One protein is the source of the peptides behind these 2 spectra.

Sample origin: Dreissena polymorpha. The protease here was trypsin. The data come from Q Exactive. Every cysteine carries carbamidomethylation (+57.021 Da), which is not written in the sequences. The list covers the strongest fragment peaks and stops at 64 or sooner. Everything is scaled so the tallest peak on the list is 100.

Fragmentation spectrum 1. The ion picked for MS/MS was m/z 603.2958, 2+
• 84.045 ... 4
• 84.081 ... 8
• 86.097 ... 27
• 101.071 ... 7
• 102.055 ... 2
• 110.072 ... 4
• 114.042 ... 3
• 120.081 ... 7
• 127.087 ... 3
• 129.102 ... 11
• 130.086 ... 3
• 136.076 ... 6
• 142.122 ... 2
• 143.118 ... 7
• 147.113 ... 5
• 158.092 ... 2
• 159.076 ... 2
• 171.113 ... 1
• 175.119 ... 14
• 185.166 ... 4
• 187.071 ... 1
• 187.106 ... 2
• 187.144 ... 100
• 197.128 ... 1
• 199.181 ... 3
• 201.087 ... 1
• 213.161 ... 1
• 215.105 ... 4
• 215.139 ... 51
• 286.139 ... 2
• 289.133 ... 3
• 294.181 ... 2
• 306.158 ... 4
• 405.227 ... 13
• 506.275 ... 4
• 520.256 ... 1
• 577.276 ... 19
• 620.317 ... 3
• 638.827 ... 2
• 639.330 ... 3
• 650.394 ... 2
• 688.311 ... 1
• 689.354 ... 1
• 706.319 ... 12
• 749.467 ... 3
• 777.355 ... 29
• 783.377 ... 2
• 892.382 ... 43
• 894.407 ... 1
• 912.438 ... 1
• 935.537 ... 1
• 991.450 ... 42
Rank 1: TLVDAEGDVMR
Conf.: 99%
Assigned peaks: Imm-E-H2O 84.045, Imm-L/I 86.097, Imm-E 102.055, y1-NH3+ 158.092, DA-CO internal 159.076, y1+ 175.119, LV-CO internal 185.166, DA internal 187.071, VD-CO internal 187.106, a2+ 187.144, b2-H2O+ 197.128, AE internal 201.087, LV internal 213.161, VD internal 215.105, b2+ 215.139, VDA internal 286.139, y2-NH3+ 289.133, y2+ 306.158, y3+ 405.227, y4+ 520.256, y5+ 577.276, y6-H2O+ 688.311, y6+ 706.319, y7+ 777.355, y8+ 892.382, y9+ 991.450

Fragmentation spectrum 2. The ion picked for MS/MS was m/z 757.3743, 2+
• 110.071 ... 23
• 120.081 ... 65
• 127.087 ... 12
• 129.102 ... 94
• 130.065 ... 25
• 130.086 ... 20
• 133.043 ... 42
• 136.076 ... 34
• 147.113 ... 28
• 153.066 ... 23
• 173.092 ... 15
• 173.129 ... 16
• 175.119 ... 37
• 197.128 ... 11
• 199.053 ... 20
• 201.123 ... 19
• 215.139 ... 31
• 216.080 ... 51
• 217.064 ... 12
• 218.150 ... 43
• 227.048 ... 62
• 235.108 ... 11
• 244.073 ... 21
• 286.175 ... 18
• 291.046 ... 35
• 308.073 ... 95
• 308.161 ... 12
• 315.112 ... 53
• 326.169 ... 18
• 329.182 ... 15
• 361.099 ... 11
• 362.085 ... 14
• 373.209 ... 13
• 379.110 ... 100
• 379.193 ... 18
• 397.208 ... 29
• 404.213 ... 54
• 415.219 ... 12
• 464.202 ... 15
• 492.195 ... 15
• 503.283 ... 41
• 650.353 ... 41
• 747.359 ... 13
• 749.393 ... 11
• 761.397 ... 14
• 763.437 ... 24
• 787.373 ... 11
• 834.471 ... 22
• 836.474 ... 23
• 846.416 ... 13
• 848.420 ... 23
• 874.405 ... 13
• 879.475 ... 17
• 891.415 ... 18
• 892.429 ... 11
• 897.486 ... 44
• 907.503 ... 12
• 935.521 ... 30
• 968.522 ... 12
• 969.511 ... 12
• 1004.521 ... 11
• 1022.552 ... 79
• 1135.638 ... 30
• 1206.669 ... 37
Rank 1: CM[+15.9949]ALSTALFVGEAK
Conf.: 99%
Assigned peaks: Imm-F 120.081, y1-H2O+ 129.102, y1-NH3+ 130.086, a1+ 133.043, y1+ 147.113, TA internal 173.092, y2-NH3+ 201.123, y2+ 218.150, b2-CH4SO+ 244.073, TAL internal 286.175, b2+ 308.073, b3-CH4SO+ 315.112, y3-H2O+ 329.182, b3-H2O+ 361.099, ALST internal 373.209, b3+ 379.110, y4+ 404.213, a4+ 464.202, b4+ 492.195, y5+ 503.283, y6+ 650.353, y7+ 763.437, y8+ 834.471, y9+ 935.521, y10+ 1022.552, y11+ 1135.638, y12+ 1206.669

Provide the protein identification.
methylmalonate-semialdehyde dehydrogenase (CoA acylating) (DPMN_094828, A0A9D4L5R8).

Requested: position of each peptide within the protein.
TLVDAEGDVMR (118-128), CMALSTALFVGEAK (305-318).

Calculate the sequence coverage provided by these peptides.
The protein has 522 residues and they cover 25 of them (5%).